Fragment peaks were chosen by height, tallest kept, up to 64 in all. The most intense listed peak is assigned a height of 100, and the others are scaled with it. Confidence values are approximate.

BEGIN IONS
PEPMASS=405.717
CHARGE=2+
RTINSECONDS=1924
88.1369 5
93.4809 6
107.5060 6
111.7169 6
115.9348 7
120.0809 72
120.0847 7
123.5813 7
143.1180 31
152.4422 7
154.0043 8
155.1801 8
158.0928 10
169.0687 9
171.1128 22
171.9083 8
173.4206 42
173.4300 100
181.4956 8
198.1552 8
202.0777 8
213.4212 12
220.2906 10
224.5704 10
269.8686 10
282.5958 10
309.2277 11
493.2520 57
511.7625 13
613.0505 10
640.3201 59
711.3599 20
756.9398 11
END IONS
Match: VAFGGGFR
Assignment confidence: probable
Modifications: none
Molecular formula: C38H55N11O9
Bond coverage: 3 of 7
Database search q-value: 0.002
Residues the ladder does not order: G4-R8
Fragment annotation:
imm. F: 120.08
a2: 143.12
y1-NH3: 158.09
b2: 171.11
y5: 493.25
y6: 640.32
y7: 711.36

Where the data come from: Foodcrust extracted in 6 M GuHCl, reduced/alkylated (TCEP/CAA), SP3 bead clean-up, trypsin digestion, C18 ZipTip desalting; nanoLC C18 on Orbitrap Fusion, positive mode DDA top12, HCD. The peptides come from proteins digested with trypsin. For these measurements the instrument was Orbitrap Fusion and fragmentation was done by HCD.